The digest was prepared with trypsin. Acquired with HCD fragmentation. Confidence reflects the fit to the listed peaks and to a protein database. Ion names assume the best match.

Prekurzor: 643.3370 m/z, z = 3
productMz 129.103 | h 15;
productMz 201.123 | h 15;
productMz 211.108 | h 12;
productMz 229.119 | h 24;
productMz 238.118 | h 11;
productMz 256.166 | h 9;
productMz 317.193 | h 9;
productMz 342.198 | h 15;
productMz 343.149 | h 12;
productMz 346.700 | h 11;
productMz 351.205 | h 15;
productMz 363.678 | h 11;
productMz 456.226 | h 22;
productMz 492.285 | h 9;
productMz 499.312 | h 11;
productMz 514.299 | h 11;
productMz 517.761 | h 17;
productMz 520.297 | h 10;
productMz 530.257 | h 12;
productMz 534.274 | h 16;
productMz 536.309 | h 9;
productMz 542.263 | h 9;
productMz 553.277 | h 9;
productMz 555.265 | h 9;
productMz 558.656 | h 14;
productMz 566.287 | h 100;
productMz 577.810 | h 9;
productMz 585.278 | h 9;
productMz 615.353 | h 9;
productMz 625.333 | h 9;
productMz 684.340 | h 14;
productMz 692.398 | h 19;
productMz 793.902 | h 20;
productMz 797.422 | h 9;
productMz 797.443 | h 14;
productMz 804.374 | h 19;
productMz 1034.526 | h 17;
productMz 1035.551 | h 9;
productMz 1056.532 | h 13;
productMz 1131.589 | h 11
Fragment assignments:
m/z 317.193: y_3
m/z 363.678: y_6^2+
m/z 1034.526: y_9
m/z 517.761: y_9^2+
m/z 566.287: y_10^2+
m/z 793.902: y_14^2+
m/z 229.119: b_2
m/z 342.198: b_3
m/z 684.340: b_6
m/z 797.422: b_7
m/z 211.108: b_2-H2O
m/z 492.285: b_5-H2O
m/z 201.123: a_2
m/z 456.226: int. IPAC[+71.0371]
Possible sequences:
* EVIPAC[+71.0371]LPPPNYM[+15.9949]VAAR	40%
* none of these	60%